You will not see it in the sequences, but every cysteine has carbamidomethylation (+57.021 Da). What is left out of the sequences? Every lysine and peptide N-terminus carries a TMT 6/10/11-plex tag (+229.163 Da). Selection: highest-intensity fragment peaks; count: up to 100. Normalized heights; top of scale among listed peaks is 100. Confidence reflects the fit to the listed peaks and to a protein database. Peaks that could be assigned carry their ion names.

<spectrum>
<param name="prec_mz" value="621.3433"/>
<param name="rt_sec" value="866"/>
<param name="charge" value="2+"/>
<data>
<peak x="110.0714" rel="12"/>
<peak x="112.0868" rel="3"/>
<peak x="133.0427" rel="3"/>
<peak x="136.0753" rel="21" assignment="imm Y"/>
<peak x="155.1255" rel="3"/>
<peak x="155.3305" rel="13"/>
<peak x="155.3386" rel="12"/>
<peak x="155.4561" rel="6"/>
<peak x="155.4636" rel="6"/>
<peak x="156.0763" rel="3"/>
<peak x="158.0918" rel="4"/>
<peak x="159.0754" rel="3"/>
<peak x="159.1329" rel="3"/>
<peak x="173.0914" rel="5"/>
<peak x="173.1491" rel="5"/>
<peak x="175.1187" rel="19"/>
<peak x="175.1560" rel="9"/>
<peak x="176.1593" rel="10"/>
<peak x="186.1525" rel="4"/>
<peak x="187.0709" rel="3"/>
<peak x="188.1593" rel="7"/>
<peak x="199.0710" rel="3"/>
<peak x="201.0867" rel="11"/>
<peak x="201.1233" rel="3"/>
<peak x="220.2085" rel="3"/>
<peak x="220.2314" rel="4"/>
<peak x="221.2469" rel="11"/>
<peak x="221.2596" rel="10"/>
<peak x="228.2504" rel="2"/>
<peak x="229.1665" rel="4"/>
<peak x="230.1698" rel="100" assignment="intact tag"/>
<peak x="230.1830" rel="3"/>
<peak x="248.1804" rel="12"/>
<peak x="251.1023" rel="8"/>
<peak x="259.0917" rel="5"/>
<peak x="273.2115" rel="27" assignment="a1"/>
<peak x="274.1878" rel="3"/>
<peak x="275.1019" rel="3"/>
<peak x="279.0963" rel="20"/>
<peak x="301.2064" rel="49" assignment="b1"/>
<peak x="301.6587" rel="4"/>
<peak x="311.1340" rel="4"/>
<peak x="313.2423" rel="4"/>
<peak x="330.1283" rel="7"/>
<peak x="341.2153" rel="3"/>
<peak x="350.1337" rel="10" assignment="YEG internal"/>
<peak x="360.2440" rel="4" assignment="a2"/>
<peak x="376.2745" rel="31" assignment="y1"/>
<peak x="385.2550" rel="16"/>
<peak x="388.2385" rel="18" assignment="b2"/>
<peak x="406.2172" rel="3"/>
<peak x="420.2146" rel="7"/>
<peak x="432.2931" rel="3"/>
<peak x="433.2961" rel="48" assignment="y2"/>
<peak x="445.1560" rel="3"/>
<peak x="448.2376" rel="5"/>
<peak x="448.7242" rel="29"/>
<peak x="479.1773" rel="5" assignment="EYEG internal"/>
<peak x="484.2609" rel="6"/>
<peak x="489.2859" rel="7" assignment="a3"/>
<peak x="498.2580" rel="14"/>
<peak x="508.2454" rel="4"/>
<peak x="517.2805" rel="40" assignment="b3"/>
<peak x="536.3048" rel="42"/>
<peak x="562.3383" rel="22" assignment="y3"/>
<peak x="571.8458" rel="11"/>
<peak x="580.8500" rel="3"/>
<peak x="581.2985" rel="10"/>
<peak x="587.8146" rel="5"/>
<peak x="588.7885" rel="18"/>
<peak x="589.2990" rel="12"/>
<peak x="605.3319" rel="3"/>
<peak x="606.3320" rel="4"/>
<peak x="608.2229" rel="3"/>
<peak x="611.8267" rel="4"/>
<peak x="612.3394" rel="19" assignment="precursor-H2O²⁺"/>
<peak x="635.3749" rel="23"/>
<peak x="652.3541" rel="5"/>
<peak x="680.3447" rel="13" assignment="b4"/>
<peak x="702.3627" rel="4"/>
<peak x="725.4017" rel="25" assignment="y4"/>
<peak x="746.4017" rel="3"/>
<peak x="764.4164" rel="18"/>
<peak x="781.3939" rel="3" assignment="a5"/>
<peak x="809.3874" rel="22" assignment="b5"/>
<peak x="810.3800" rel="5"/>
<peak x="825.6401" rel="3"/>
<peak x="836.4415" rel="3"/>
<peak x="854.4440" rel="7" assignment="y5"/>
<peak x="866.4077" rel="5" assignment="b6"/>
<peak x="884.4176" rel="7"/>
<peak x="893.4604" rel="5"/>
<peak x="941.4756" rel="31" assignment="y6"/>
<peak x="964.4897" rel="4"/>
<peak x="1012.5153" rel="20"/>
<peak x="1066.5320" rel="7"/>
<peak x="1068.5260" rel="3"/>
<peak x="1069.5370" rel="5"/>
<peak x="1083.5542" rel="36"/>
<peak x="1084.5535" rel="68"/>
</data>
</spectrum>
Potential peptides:
- ASEYEGK [very high]
Mods: only the fixed ones; Elemental formula: C49[13C]8H90N10[15N]2O18; Theoretical neutral mass: 1240.6705 Da; Explained intensity: 43%; Backbone bonds with an ion: 6 of 6; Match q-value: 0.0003; From protein: Thioredoxin (trxA, A0A6P1ZII2); Location: 44-50; Organism: Oceanidesulfovibrio marinus; Precursor neutral mass: 1240.672 Da

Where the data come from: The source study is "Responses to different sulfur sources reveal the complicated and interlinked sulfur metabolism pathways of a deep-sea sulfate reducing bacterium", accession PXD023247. The sample was prepared from Oceanidesulfovibrio marinus. Conditions of this sample: run type: fraction series; strain: CS1; material: cells. The sample was digested using trypsin. The peptide ions were fragmented by HCD; the mass spectrometer was Q Exactive Plus.